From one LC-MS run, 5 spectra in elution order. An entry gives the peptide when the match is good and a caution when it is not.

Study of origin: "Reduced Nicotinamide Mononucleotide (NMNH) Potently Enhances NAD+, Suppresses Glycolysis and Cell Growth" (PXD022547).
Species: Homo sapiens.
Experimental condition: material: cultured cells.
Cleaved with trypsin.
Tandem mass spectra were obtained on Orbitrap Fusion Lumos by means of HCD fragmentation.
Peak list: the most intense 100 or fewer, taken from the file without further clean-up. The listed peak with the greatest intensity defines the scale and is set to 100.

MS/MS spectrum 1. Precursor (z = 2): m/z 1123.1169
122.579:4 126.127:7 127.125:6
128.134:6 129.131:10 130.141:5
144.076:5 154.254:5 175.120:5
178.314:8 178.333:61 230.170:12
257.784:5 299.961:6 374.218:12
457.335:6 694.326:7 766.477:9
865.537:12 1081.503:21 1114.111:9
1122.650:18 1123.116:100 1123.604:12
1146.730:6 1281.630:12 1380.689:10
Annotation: y1 +R at 175.120; y3 +AQ at 374.218; y9 at 1081.503; y11 +TV at 1281.630; y12 +V at 1380.689; b2 +K(+229.16)V at 457.335; b5 +THA at 766.477; b6 +V at 865.537; b9-18 at 1146.730; p-18(2+) at 1114.111; p(2+) at 1123.116; intact tag at 230.170; reporter ion at 126.127; reporter ion at 127.125; reporter ion at 128.134; reporter ion at 129.131; reporter ion at 130.141
Interpretation: K(+229.16)VTHAVVTVPAYFNDAQR
Assignment confidence: 0.80
Close rivals: (+229.16)-KVTHAVVTVPAYFNDAQR, probability 0.10
The doubt is over which residue is modified.

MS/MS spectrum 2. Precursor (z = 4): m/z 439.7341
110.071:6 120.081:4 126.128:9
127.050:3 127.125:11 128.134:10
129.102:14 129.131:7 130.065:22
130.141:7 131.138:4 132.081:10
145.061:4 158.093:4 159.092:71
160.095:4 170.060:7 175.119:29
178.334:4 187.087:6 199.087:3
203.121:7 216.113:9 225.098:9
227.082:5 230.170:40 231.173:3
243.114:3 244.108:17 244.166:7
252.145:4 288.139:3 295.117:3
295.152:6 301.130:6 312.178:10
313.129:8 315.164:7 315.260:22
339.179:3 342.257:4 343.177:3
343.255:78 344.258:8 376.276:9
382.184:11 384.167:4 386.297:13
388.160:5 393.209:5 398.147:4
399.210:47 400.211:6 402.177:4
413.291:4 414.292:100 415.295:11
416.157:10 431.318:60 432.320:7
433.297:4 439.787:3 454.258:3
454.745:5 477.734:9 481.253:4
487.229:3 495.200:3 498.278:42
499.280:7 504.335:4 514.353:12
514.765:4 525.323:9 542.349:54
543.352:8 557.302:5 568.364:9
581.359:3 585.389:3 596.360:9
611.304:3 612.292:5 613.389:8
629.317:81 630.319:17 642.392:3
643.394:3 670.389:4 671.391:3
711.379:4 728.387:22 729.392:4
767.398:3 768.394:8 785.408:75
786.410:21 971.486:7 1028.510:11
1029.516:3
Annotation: y1 +R at 175.119; y2 +H at 312.178; y3 +S at 399.210; y4 +V at 498.278; y5 +M at 629.317; y5(2+) at 315.164; y6 +V at 728.387; y7 +G at 785.408; y7(2+) at 393.209; y8 +W at 971.486; y9 +G at 1028.510; b1 +(+229.16)-L at 343.255; b2 +A at 414.292; b3 +Q at 542.349; b4 +A at 613.389; y1-17 at 158.093; y2-17 at 295.152; y3-17 at 382.184; y4-17 at 481.253; y5-18 at 611.304; y5-17 at 612.292; y7-18 at 767.398; y8-17(2+) at 477.734; b3-17 at 525.323; b4-17 at 596.360; a1 at 315.260; a2 at 386.297; a3 at 514.353; a4 at 585.389; int. GW-28 at 216.113; int. SH at 225.098; int. GW at 244.108; int. GVM at 288.139; int. GWG at 301.130; int. WGV at 343.177; int. N(+0.98)GWG at 416.157; immonium H at 110.071; immonium W at 159.092; intact tag at 230.170; reporter ion at 126.128; reporter ion at 127.125; reporter ion at 128.134; reporter ion at 129.131; reporter ion at 130.141; reporter ion at 131.138; immonium W M+1 at 160.095; intact tag M+1 at 231.173; b1 M+1 at 344.258; y3 M+1 at 400.211; b2 M+1 at 415.295; y4 M+1 at 499.280; b3 M+1 at 543.352; y5 M+1 at 630.319; y6 M+1 at 729.392; y7 M+1 at 786.410; y9 M+1 at 1029.516
Interpretation: (+229.16)-LAQAN(+0.98)GWGVMVSHR
Assignment confidence: 0.90

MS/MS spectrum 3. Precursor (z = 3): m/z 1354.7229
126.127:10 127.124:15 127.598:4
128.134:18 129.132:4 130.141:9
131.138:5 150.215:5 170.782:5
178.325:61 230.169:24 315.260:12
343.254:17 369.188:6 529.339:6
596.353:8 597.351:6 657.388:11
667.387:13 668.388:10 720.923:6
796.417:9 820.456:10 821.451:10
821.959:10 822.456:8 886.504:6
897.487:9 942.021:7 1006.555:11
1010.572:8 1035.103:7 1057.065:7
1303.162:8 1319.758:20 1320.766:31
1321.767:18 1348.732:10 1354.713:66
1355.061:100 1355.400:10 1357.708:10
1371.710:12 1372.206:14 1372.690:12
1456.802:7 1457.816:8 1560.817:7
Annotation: y5 at 596.353; y6 +A at 667.387; y7 +E at 796.417; y8 +T at 897.487; y9 +L at 1010.572; y12 +PVL at 1319.758; y13 +H at 1456.802; b1 +(+229.16)-I at 343.254; b2 +W at 529.339; b3 +Q at 657.388; b4 +Y at 820.456; b9(2+) at 821.451; b11(2+) +QL at 942.021; b12(2+) +Q(+0.98) at 1006.555; b13(2+) +T at 1057.065; b17(2+) at 1303.162; b18(2+) +H at 1371.710; y3-17 at 369.188; a1 at 315.260; p-17(3+) at 1348.732; intact tag at 230.169; reporter ion at 126.127; reporter ion at 127.124; reporter ion at 128.134; reporter ion at 129.132; reporter ion at 130.141; reporter ion at 131.138; y5 M+1 at 597.351; y6 M+1 at 668.388; b9(2+) M+1 at 821.959; b9(2+) M+2 at 822.456; y12 M+1 at 1320.766; y12 M+2 at 1321.767; b18(2+) M+1 at 1372.206; y13 M+1 at 1457.816
Interpretation: (+229.16)-IWQYVYSK(+229.16)DQLQ(+0.98)TFSEEHPVLLTEAPLNPR with an M+1 precursor
Assignment confidence: 0.55
Close rivals: (+229.16)-IWQYVYSK(+229.16)DQLQTFSEEHPVLLTEAPLNPR with an M+2 precursor, probability 0.25; (+229.16)-IWQYVYSK(+229.16)DQ(+0.98)LQTFSEEHPVLLTEAPLNPR with an M+1 precursor, probability 0.10
Either deamidation, or the instrument picked a heavier isotope.

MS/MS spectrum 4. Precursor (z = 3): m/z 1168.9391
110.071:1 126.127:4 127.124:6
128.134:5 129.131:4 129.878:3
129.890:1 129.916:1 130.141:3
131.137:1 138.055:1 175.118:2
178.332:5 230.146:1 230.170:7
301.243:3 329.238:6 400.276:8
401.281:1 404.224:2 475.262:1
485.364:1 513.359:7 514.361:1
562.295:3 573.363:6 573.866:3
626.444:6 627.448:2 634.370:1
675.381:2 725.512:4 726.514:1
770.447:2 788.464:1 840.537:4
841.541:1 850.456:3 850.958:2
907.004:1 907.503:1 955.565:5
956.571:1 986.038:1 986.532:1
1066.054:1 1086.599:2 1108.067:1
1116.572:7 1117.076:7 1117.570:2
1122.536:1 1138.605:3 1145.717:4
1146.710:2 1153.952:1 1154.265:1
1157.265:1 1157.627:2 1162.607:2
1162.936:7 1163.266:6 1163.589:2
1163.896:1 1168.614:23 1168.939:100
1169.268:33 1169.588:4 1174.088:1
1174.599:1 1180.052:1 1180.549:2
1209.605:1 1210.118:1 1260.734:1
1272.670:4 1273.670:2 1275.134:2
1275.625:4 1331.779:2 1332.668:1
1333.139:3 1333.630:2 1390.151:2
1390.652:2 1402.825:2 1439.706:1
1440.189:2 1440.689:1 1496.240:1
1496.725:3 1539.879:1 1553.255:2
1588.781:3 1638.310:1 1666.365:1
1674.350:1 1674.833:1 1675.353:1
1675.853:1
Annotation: y1 +R at 175.118; y4 +GAT at 404.224; y5 +A at 475.262; y6 +S at 562.295; y7 +L at 675.381; y8 +L at 788.464; y9 +K(+229.16) at 1145.717; y9(2+) at 573.363; y10 +D at 1260.734; y11 +A at 1331.779; y12 +A at 1402.825; y13 +H at 1539.879; y13(2+) at 770.447; y14(2+) +C(+57.02) at 850.456; y15(2+) +I at 907.004; y17(2+) +GT at 986.038; y18(2+) +C(+57.02) at 1066.054; y19(2+) +T at 1116.572; y20(2+) +D at 1174.088; y21(2+) +A at 1209.605; y22(2+) +M at 1275.134; y24(2+) +DD at 1390.151; y25(2+) +V at 1439.706; y26(2+) +L at 1496.240; b1 +(+229.16)-V at 329.238; b2 +A at 400.276; b3 +I at 513.359; b4 +L at 626.444; b5 +V at 725.512; b6 +D at 840.537; b7 +D at 955.565; b8 +M at 1086.599; b9 +A at 1157.627; b10 +D at 1272.670; b19(2+) at 1122.536; b20(2+) +D at 1180.052; y19-17(2+) at 1108.067; a1 at 301.243; a3 at 485.364; p-18(3+) at 1162.607; p-17(3+) at 1162.936; immonium H at 110.071; intact tag at 230.170; reporter ion at 126.127; reporter ion at 127.124; reporter ion at 128.134; reporter ion at 129.131; reporter ion at 130.141; reporter ion at 131.137; b2 M+1 at 401.281; b3 M+1 at 514.361; y9(2+) M+1 at 573.866; b4 M+1 at 627.448; b5 M+1 at 726.514; b6 M+1 at 841.541; y14(2+) M+1 at 850.958; y15(2+) M+1 at 907.503; b7 M+1 at 956.571; y17(2+) M+1 at 986.532; y19(2+) M+1 at 1117.076; y19(2+) M+2 at 1117.570; p-17(3+) M+1 at 1163.266; y20(2+) M+1 at 1174.599; b20(2+) M+1 at 1180.549; b10 M+1 at 1273.670; y24(2+) M+1 at 1390.652
Interpretation: (+229.16)-VAILVDDMADTC(+57.02)GTIC(+57.02)HAADK(+229.16)LLSAGATR with an M+1 precursor
Assignment confidence: 0.99

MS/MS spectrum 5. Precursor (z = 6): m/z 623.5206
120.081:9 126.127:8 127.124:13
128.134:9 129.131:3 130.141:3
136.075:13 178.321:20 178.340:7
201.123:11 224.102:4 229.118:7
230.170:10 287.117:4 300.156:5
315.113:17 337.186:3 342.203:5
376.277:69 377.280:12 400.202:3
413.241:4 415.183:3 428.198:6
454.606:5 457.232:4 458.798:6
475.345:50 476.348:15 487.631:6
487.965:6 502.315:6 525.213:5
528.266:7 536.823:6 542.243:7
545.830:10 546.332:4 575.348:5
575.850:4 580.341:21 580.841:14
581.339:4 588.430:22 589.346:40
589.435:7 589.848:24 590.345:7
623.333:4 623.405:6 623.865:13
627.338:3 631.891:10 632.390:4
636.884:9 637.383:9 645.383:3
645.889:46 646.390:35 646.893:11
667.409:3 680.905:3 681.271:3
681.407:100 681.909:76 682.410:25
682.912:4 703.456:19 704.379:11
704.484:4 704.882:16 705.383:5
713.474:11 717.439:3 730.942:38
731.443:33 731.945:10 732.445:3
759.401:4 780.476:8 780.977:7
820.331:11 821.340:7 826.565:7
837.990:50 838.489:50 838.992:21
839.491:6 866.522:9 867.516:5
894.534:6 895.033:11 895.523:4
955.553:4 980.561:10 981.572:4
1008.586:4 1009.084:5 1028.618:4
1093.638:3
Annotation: y1 +K(+229.16) at 376.277; y2 +V at 475.345; y3 +L at 588.430; y4 +D at 703.456; y5 +Y at 866.522; y6 +N at 980.561; y7 +I at 1093.638; y8(2+) +C(+57.02) at 627.338; y10(2+) +PG at 704.379; b4(2+) at 458.798; b5(2+) +S at 502.315; b6(2+) +S at 545.830; b7(2+) +S at 589.346; b8(2+) +L at 645.889; b9(2+) +A at 681.407; b10(2+) +V at 730.942; b11(2+) +V at 780.476; b12(2+) +D at 837.990; b13(2+) +L at 894.534; b15(2+) +ID at 1008.586; y11-18(2+) at 759.401; b6-18(2+) at 536.823; b7-18(2+) at 580.341; b8-18(2+) at 636.884; int. IS at 201.123; int. DL at 229.118; int. IDA at 300.156; int. PGC(+57.02) at 315.113; int. DLI at 342.203; int. LIDA at 413.241; int. PGC(+57.02)I at 428.198; int. DLID at 457.232; int. PGC(+57.02)IN at 542.243; immonium Y at 136.075; intact tag at 230.170; reporter ion at 126.127; reporter ion at 127.124; reporter ion at 128.134; reporter ion at 129.131; reporter ion at 130.141; y1 M+1 at 377.280; y2 M+1 at 476.348; b6(2+) M+1 at 546.332; b7-18(2+) M+1 at 580.841; b7-18(2+) M+2 at 581.339; y3 M+1 at 589.435; b7(2+) M+1 at 589.848; b7(2+) M+2 at 590.345; b8-18(2+) M+1 at 637.383; b8(2+) M+1 at 646.390; b8(2+) M+2 at 646.893; b9(2+) M+1 at 681.909; b9(2+) M+2 at 682.410; b9(2+) M+3 at 682.912; y10(2+) M+1 at 704.882; y10(2+) M+2 at 705.383; b10(2+) M+1 at 731.443; b10(2+) M+2 at 731.945; b10(2+) M+3 at 732.445; b11(2+) M+1 at 780.977; b12(2+) M+1 at 838.489; b12(2+) M+2 at 838.992; b12(2+) M+3 at 839.491; b13(2+) M+1 at 895.033; y6 M+1 at 981.572; b15(2+) M+1 at 1009.084
Interpretation: (+229.16)-DK(+229.16)TISSSLAVVDLIDAIQPGC(+57.02)INYDLVK(+229.16) with an M+1 precursor
Assignment confidence: 0.99